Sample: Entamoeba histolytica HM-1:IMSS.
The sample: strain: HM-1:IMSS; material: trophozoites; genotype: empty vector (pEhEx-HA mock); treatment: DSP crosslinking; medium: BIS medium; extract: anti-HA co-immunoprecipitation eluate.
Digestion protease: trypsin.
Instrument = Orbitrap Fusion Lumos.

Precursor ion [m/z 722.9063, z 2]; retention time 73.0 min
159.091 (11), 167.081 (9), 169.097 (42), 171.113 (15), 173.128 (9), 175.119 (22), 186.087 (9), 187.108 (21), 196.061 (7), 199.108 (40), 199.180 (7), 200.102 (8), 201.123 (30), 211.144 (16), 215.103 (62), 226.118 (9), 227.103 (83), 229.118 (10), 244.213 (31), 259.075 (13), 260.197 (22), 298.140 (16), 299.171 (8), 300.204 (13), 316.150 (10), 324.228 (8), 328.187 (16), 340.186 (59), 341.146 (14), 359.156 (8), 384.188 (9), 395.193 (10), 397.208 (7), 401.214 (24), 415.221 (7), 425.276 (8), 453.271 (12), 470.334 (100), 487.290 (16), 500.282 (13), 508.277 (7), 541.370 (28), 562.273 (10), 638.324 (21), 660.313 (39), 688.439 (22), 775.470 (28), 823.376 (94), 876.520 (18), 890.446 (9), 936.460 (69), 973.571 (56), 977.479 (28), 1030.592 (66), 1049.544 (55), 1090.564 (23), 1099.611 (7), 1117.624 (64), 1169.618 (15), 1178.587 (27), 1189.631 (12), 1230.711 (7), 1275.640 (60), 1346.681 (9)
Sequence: VDLSGPTSFAPLIK
Certainty: 0.99
Modifications: none
Chemical formula: C67H109N15O20
Monoisotopic mass: 1443.7973 Da
Mass error: +0.5 ppm
Explained intensity: 36%
Backbone bonds with an ion: 10 of 13
Species: Entamoeba histolytica
What each peak is: [(187.108, "a2"), (215.103, "b2"), (260.197, "y2"), (298.140, "internal-DLS-18"), (316.150, "internal-DLS"), (324.228, "internal-PLI"), (328.187, "b3"), (397.208, "b4-18"), (415.221, "b4"), (470.334, "y4"), (487.290, "y9^2"), (541.370, "y5"), (688.439, "y6"), (775.470, "y7"), (876.520, "y8"), (973.571, "y9"), (1030.592, "y10"), (1099.611, "y11-18"), (1117.624, "y11"), (1230.711, "y12")]
Another precursor seems to contribute: EM(ox)STESVAQVLSNTLYSHR (3+, m/z 723.35): y1 175.119, y4 562.273, y7 890.446, y8 977.479, y9 1090.564, y10 1189.631